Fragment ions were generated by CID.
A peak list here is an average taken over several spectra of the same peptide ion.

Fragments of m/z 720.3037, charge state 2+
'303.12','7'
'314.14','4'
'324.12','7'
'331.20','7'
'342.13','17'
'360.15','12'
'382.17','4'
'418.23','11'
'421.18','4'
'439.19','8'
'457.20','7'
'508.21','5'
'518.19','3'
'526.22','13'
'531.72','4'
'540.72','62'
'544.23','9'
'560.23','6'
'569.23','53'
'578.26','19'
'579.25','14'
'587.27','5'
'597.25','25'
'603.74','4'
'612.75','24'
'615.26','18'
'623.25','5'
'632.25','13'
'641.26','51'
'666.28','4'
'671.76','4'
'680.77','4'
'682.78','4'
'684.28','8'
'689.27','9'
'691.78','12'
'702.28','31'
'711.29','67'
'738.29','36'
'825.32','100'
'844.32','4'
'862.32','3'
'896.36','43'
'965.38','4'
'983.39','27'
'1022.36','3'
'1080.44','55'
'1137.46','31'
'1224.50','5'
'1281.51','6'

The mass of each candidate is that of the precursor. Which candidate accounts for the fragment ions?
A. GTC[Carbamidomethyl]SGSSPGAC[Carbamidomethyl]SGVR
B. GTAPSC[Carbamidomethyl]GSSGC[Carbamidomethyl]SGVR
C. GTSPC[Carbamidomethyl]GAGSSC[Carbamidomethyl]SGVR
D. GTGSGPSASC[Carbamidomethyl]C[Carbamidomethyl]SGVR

D

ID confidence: 0.99
What each peak is: 303.12: b4 | 331.20: y3 | 342.13: b5-18 | 360.15: b5 | 418.23: y4 | 439.19: b6-18 | 457.20: b6 | 526.22: b7-18 | 531.72: y10-18^2 | 540.72: y10^2 | 544.23: b7 | 560.23: y11-18^2 | 569.23: y11^2 | 578.26: y5 | 587.27: a8 | 597.25: b8-18 | 603.74: y12-18^2 | 612.75: y12^2 | 615.26: b8 | 632.25: y13-18^2 | 641.26: y13^2 | 682.78: y14-18^2 | 684.28: b9-18 | 691.78: y14^2 | 711.29: prec-18^2 | 738.29: y6 | 825.32: y7 | 844.32: b10-18 | 862.32: b10 | 896.36: y8 | 965.38: y9-18 | 983.39: y9 | 1022.36: b11 | 1080.44: y10 | 1137.46: y11 | 1224.50: y12 | 1281.51: y13